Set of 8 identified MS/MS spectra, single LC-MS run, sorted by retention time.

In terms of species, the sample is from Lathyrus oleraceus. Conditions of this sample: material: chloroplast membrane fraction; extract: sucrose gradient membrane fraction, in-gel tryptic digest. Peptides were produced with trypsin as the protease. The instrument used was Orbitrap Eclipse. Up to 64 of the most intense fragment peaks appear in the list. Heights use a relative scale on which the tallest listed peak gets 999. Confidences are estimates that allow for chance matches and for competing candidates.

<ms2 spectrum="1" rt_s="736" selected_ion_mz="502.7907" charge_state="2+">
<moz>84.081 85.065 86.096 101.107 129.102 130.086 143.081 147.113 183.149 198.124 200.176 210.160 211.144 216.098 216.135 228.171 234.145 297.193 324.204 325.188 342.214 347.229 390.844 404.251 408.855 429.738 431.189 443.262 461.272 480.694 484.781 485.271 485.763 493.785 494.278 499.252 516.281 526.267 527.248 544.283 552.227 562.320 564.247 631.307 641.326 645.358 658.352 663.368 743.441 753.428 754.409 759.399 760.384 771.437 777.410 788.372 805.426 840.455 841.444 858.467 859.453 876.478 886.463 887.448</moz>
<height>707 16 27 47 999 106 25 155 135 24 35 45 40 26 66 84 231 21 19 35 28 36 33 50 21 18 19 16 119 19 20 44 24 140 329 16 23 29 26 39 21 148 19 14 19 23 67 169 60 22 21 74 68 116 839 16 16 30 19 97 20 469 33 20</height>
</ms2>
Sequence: KVNTTGGLSK
Match confidence: 0.99
Precursor mass error: +0.6 ppm | Share of listed intensity explained: 89% | Cleavages seen: 9 of 9 | Protein: Long chain acyl-CoA synthetase 9 (KIW84_061175, A0A9D5A3T3) | Species: Pisum sativum
Labelled peaks: 84.081 is immonium K-NH3, 86.096 is immonium L/I, 101.107 is a1, 129.102 is y1-H2O, 130.086 is y1-NH3, 147.113 is y1, 200.176 is a2, 210.160 is b2-H2O, 211.144 is b2-NH3, 216.098 is int(NT), 216.135 is y2-H2O, 228.171 is b2, 234.145 is y2, 324.204 is b3-H2O, 325.188 is b3-NH3, 342.214 is b3, 347.229 is y3, 404.251 is y4, 429.738 is b9++, 443.262 is b4, 461.272 is y5, 493.785 is parent-H2O++, 494.278 is parent-NH3++, 562.320 is y6, 641.326 is b7-NH3, 645.358 is y7-H2O, 658.352 is b7, 663.368 is y7, 743.441 is a8, 753.428 is b8-H2O, 754.409 is b8-NH3, 759.399 is y8-H2O, 760.384 is y8-NH3, 771.437 is b8, 777.410 is y8, 840.455 is b9-H2O, 841.444 is b9-NH3, 858.467 is b9, 859.453 is y9-NH3, 876.478 is y9

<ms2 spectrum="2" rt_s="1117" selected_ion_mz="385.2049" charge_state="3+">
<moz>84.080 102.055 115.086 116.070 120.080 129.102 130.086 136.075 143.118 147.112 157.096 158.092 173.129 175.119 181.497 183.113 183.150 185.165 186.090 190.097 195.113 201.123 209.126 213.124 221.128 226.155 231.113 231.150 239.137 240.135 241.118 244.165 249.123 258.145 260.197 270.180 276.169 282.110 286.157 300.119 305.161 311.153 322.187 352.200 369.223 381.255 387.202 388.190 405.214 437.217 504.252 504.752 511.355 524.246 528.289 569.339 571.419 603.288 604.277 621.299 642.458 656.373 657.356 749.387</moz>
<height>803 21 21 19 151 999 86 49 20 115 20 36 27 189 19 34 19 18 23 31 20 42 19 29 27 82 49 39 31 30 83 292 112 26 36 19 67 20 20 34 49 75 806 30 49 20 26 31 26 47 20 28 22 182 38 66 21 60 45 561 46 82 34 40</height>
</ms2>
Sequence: KEFKPSDFR
Match confidence: 0.99
Precursor mass error: +0.1 ppm | Share of listed intensity explained: 57% | Cleavages seen: 7 of 8 | Protein: Large ribosomal subunit protein uL29c (KIW84_071468, A0A9D4ZW27) | Species: Pisum sativum
Labelled peaks: 84.080 is immonium K-NH3, 102.055 is immonium E, 120.080 is immonium F, 158.092 is y1-NH3, 175.119 is y1, 226.155 is int(KP), 240.135 is b2-H2O, 241.118 is b2-NH3, 258.145 is b2, 276.169 is int(FK), 282.110 is int(PSD-H2O), 300.119 is int(PSD), 305.161 is y2-NH3, 311.153 is y5++, 322.187 is y2, 387.202 is b3-H2O, 388.190 is b3-NH3, 405.214 is b3, 437.217 is y3, 504.252 is y8-H2O++, 524.246 is y4, 603.288 is y5-H2O, 604.277 is y5-NH3, 621.299 is y5, 749.387 is y6

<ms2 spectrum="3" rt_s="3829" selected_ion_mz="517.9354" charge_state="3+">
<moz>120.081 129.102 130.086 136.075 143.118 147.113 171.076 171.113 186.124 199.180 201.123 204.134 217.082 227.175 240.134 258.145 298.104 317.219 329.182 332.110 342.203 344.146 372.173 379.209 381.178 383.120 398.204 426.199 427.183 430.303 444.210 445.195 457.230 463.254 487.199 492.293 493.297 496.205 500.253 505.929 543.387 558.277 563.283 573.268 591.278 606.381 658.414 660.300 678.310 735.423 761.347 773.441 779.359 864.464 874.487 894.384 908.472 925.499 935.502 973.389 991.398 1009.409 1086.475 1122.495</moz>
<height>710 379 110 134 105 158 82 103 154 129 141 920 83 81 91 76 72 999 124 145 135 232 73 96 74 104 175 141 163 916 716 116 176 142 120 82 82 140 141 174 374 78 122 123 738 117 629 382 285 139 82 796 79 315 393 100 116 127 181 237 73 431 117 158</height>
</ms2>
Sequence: KEADFSTDDIILGK
Match confidence: 0.99
Precursor mass error: +1.0 ppm | Share of listed intensity explained: 80% | Cleavages seen: 12 of 13 | Protein: Chloroplast stem-loop binding protein of 41 kDa b (KIW84_030679, A0A9D4XT18) | Species: Pisum sativum
Labelled peaks: 120.081 is immonium F, 129.102 is y1-H2O, 130.086 is y1-NH3, 143.118 is int(LG-CO), 147.113 is y1, 171.113 is int(LG), 186.124 is y2-H2O, 199.180 is int(II-CO), 204.134 is y2, 217.082 is int(TD), 227.175 is int(II), 240.134 is b2-H2O, 258.145 is b2, 317.219 is y3, 329.182 is b3, 332.110 is int(TDD), 342.203 is int(DII), 344.146 is int(DDI), 381.178 is b7-H2O++, 426.199 is b4-H2O, 427.183 is b4-NH3, 430.303 is y4, 444.210 is b4, 445.195 is int(TDDI), 457.230 is int(DDII), 496.205 is b9-H2O++, 543.387 is y5, 563.283 is a5, 573.268 is b5-H2O, 591.278 is b5, 658.414 is y6, 660.300 is b6-H2O, 678.310 is b6, 761.347 is b7-H2O, 773.441 is y7, 779.359 is b7, 874.487 is y8, 894.384 is b8, 991.398 is b9-H2O, 1009.409 is b9, 1122.495 is b10

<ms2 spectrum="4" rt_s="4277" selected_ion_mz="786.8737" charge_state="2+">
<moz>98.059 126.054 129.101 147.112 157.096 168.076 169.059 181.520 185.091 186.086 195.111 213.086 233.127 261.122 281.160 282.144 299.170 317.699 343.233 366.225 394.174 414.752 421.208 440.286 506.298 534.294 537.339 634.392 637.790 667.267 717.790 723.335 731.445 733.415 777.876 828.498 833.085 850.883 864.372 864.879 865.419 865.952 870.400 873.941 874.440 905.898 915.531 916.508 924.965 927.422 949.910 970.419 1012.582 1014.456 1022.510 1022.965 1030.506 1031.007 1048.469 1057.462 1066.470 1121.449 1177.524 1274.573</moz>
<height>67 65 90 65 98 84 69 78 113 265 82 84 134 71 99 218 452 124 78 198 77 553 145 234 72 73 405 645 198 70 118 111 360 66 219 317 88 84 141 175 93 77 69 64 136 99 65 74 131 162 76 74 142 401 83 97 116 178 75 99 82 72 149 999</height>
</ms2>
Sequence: QGIPYSGFSELC(cam)SK
Match confidence: 0.99
Precursor mass error: +2.4 ppm | Share of listed intensity explained: 38% | Cleavages seen: 10 of 13 | Protein: Long chain acyl-CoA synthetase 9 (KIW84_061175, A0A9D5A3T3) | Species: Pisum sativum
Labelled peaks: 129.101 is y1-H2O, 147.112 is y1, 168.076 is b2-H2O, 169.059 is b2-NH3, 186.086 is b2, 281.160 is b3-H2O, 282.144 is b3-NH3, 299.170 is b3, 394.174 is y3, 637.790 is y11++, 723.335 is y6, 777.876 is parent-H2O++, 870.400 is y7, 927.422 is y8, 1014.456 is y9, 1048.469 is b10-H2O, 1066.470 is b10, 1177.524 is y10, 1274.573 is y11

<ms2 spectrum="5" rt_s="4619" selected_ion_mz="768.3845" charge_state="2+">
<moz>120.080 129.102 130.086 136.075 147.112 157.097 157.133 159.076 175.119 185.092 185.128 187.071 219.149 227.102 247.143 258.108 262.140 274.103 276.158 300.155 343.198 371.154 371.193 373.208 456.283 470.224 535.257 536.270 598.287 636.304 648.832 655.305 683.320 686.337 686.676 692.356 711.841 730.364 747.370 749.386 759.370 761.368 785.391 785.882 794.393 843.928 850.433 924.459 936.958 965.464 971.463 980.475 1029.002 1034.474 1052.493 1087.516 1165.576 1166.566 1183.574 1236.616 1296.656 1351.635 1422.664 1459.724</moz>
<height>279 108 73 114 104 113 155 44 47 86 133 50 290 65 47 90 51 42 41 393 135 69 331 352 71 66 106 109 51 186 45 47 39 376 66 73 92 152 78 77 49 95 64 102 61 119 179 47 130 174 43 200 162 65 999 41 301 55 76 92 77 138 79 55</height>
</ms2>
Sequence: IADAISDTITC(cam)LDK
Match confidence: 0.99
Precursor mass error: -0.3 ppm | Share of listed intensity explained: 55% | Cleavages seen: 12 of 13 | Protein: Uncharacterized protein (KIW84_050541, A0A9D4WK44) | Species: Pisum sativum
Labelled peaks: 129.102 is y1-H2O, 130.086 is y1-NH3, 147.112 is y1, 157.133 is a2, 159.076 is int(AD-CO), 185.128 is b2, 187.071 is int(AD), 258.108 is int(ADA), 262.140 is y2, 300.155 is b3, 343.198 is a4, 371.193 is b4, 535.257 is y4, 636.304 is y5, 686.337 is b7, 711.841 is y13++, 749.386 is y6, 759.370 is parent-H2O++, 850.433 is y7, 965.464 is y8, 1034.474 is y9-H2O, 1052.493 is y9, 1165.576 is y10, 1236.616 is y11, 1351.635 is y12, 1422.664 is y13

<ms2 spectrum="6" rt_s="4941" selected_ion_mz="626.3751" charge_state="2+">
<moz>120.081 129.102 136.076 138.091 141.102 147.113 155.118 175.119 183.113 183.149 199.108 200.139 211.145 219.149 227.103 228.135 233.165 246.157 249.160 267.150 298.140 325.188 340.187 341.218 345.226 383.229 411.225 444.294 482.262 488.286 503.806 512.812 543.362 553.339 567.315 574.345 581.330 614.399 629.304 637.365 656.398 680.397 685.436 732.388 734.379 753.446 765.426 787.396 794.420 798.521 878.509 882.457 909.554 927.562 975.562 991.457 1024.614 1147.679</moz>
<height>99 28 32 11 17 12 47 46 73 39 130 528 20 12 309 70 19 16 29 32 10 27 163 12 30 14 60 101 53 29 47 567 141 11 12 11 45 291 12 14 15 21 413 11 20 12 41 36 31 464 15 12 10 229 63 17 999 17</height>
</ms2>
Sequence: NLPELAAVVVAR
Match confidence: 0.99
Precursor mass error: +0.8 ppm | Share of listed intensity explained: 85% | Cleavages seen: 10 of 11 | Protein: Pentatricopeptide repeat-containing protein (KIW84_041768, A0A9D5APR3) | Species: Pisum sativum
Labelled peaks: 175.119 is y1, 183.149 is int(LP-CO), 199.108 is int(PE-CO), 200.139 is a2, 211.145 is int(LP), 227.103 is int(PE), 228.135 is b2, 246.157 is y2, 325.188 is b3, 340.187 is int(LPE), 341.218 is int(AAVV), 345.226 is y3, 411.225 is int(PELA), 444.294 is y4, 482.262 is int(PELAA), 503.806 is y10-H2O++, 512.812 is y10++, 543.362 is y5, 567.315 is b5, 581.330 is int(PELAAV), 614.399 is y6, 685.436 is y7, 798.521 is y8, 909.554 is y9-H2O, 927.562 is y9, 1024.614 is y10

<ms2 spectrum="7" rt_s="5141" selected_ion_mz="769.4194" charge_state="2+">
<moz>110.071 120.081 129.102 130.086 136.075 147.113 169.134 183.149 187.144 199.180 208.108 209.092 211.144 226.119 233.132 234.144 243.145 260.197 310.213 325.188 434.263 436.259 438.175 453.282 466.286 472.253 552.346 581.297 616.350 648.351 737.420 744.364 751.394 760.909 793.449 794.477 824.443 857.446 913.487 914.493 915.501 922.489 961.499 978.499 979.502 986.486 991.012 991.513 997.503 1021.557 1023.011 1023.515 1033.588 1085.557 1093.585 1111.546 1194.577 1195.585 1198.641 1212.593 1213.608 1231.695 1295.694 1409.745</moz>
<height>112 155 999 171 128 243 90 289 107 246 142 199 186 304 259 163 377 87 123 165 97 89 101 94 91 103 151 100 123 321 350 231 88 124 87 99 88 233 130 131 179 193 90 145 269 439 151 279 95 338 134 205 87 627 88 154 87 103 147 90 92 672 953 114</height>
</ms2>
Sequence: KNPIVELYM(ox)SLSK
Match confidence: 0.99
Precursor mass error: +1.4 ppm | Share of listed intensity explained: 63% | Cleavages seen: 11 of 12
Labelled peaks: 129.102 is y1-H2O, 130.086 is y1-NH3, 136.075 is immonium Y, 147.113 is y1, 226.119 is b2-NH3, 234.144 is y2, 243.145 is b2, 310.213 is int(PIV), 325.188 is int(NPI), 434.263 is y4, 436.259 is b4-NH3, 453.282 is b4, 552.346 is b5, 581.297 is y5, 616.350 is y11-CH4SO++, 648.351 is y11++, 737.420 is parent-CH4SO++, 744.364 is y6, 760.909 is parent-NH3++, 793.449 is y7-CH4SO, 794.477 is b7, 857.446 is y7, 922.489 is y8-CH4SO, 986.486 is y8, 1021.557 is y9-CH4SO, 1085.557 is y9, 1198.641 is y10, 1231.695 is y11-CH4SO, 1295.694 is y11, 1409.745 is y12

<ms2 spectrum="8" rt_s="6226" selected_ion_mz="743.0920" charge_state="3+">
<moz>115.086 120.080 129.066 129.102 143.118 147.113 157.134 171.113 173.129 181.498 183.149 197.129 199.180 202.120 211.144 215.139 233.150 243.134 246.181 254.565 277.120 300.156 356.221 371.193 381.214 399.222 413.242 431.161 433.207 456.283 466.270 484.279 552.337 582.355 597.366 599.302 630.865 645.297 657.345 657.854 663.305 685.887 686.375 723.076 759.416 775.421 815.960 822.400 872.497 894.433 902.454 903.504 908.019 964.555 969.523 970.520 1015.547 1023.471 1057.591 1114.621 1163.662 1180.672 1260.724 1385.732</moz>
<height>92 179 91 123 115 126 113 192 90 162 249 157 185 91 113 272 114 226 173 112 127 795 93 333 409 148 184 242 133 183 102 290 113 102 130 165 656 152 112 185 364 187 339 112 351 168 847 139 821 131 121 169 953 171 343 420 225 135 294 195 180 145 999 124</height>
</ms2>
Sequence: LGELALLEQPFIKDDSVLVK
Match confidence: 0.99
Precursor mass error: +1.4 ppm | Share of listed intensity explained: 62% | Cleavages seen: 13 of 19 | Protein: Elongation factor Ts, mitochondrial (EFTS, A0A9D4YQ80) | Species: Pisum sativum
Labelled peaks: 120.080 is immonium F, 129.102 is y1-H2O, 143.118 is a2, 147.113 is y1, 171.113 is b2, 215.139 is int(EL-CO), 243.134 is int(EL), 246.181 is y2, 300.156 is b3, 356.221 is int(LLE), 371.193 is int(LEQ), 413.242 is b4, 456.283 is a5, 466.270 is b5-H2O, 484.279 is b5, 597.366 is b6, 630.865 is y11++, 685.887 is y12-H2O++, 686.375 is y12-NH3++, 759.416 is y13++, 775.421 is y7, 815.960 is y14++, 872.497 is y15++, 903.504 is y8, 908.019 is y16++, 964.555 is y17++, 1057.591 is y19++, 1163.662 is y10, 1260.724 is y11